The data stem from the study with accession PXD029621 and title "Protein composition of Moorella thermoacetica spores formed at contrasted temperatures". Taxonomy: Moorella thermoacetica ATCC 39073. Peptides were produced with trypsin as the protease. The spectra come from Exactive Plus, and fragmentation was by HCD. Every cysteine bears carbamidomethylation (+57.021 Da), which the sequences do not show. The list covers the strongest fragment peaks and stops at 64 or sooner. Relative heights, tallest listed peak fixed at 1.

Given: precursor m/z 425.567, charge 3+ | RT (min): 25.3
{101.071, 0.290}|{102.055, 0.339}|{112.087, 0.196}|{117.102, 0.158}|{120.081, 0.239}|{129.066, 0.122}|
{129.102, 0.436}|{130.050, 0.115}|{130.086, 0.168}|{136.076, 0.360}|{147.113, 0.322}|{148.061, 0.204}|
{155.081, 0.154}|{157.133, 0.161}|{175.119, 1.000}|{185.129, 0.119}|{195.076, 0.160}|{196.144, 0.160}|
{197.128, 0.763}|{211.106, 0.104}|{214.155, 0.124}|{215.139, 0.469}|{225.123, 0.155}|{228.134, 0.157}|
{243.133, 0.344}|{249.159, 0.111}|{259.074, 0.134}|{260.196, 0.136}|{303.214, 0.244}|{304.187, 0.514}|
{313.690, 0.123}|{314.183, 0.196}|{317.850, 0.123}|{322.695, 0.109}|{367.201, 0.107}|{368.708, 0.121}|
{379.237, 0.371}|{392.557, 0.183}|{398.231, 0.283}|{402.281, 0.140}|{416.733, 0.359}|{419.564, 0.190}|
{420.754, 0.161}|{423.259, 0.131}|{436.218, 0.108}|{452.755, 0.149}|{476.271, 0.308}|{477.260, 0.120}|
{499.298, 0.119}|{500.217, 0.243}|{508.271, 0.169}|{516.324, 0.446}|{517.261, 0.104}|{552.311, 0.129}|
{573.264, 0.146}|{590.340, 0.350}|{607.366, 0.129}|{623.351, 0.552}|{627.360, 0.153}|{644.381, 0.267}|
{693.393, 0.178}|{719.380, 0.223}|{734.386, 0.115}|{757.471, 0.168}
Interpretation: QLEM[Oxidation]LQNVKR
Conf.: 0.99
Calculated mass: 1273.6813 Da
Matched intensity: 35%
Bonds covered: 7 of 9
Precursor neutral mass: 1273.679 Da
Order taken from the database: Q1-E3
Fragment annotation:
* 175.119 = y1
* 516.324 = y4
* 379.237 = y6^2+
* 102.055 = immonium E
* 101.071 = a1
* 644.381 = y5
* 303.214 = y2
* 500.217 = b4-H2O
* 112.087 = immonium R-NH3
* 314.183 = y5-NH3^2+
* 419.564 = precursor-H2O^3+
* 508.271 = y8-H2O^2+
* 757.471 = y6
* 420.754 = y7-CH4SO^2+
* 225.123 = b2-NH3
* 627.360 = y5-NH3
* 452.755 = y7^2+
* 402.281 = y3
* 214.155 = a2
* 499.298 = y4-NH3
* 322.695 = y5^2+